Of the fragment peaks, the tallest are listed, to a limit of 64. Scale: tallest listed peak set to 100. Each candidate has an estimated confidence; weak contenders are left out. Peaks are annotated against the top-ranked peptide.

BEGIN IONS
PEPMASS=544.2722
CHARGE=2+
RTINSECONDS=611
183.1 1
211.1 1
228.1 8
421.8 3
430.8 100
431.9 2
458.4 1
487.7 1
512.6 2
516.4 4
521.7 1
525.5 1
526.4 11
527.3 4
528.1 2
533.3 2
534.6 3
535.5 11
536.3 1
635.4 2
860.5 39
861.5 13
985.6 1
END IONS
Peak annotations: y6 635.4, y8 +PQ 860.5, y8++ 430.8, b2 +LN 228.1, y5-H2O 516.4, y8-H2O++ 421.8, b2-NH3 211.1, a5 526.4, precursor-H2O++ 535.5, y8 13C 861.5
Suggested sequence: LNPQTDNTGK 90%
Mods: none
Formula: C44H74N14O18
Cleavages seen: 2 of 9
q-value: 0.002
Order not shown by the fragments: L1-N2, P3-Q4, T5-K10

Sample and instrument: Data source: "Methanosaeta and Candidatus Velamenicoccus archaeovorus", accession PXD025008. Differential ultracentrifugation (10 000 S and 100 S), protein extraction, SDS-PAGE with 10 slices per lane, in-gel trypsin digestion, C18 ZipTip cleanup, Easy-nLC II nano-HPLC with LTQ Orbitrap Velos MS/MS. The sample: run type: fraction series; organism: Methanosaeta and Candidatus Velamenicoccus archaeovorus (enrichment culture); material: cells; medium: methanogenic medium with limonene as carbon source; fraction: gel slice 10. Protein cleavage by trypsin. Fragment spectra were generated by CID and measured on LTQ Orbitrap Velos. Fragment tolerance: 0.5 m/z.